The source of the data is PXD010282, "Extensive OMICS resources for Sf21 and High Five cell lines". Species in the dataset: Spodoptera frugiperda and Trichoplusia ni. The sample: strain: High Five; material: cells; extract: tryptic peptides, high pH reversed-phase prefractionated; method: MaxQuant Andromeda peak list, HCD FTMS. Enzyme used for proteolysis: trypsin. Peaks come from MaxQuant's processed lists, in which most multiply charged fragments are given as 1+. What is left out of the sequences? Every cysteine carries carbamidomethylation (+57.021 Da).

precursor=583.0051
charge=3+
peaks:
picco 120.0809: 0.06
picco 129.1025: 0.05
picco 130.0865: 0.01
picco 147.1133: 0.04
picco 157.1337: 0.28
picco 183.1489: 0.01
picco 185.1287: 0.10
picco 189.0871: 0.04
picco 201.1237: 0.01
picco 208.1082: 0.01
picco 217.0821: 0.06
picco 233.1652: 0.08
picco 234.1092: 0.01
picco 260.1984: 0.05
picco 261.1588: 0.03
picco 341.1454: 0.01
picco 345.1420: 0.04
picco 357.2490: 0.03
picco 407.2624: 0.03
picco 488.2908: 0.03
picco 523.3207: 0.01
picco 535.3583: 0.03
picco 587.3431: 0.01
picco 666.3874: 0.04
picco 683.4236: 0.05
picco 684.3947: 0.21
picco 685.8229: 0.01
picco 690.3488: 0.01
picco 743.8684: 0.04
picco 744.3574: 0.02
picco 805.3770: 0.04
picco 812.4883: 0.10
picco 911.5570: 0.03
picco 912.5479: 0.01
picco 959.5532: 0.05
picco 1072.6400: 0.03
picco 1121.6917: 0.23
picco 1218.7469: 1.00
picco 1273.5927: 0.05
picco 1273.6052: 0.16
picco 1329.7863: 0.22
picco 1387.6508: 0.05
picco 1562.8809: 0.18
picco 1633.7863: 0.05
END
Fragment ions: y1 at 147.1133 | y2 at 260.1984 | y5 at 587.3431 | y6 at 684.3947 | y7 at 812.4883 | y8 at 911.5570 | y10 at 1121.6917 | y11 at 1218.7469 | y14 at 1562.8809 | b2 at 185.1287 | y1-H2O at 129.1025 | y1-NH3 at 130.0865 | y6-H2O at 666.3874 | y12-NH3 at 1329.7863 | a2 at 157.1337 | int. SE-CO at 189.0871 | int. LS at 201.1237 | int. SE at 217.0821 | int. SEQ at 345.1420 | int. PPLV at 407.2624 | int. PPLVK at 535.3583
Best hit: ALSEQPPLVKPPTEIK
Assignment confidence: 99%
Modifications: none
Molecular formula: C80H135N19O24
Calculated mass: 1745.9927 Da
Precursor mass error: +0.4 ppm
Cleavages seen: 9 of 15
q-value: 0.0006
Source protein: Cell division cycle and apoptosis regulator protein 1 (LOC113499337, A0A7E5W4N0)
Location: 88-103
Organism: Trichoplusia ni
Cleavage: one end was not made by the enzyme
Stretches of unproven order: A1-L2, S3-Q5, P7-L8, P12-E14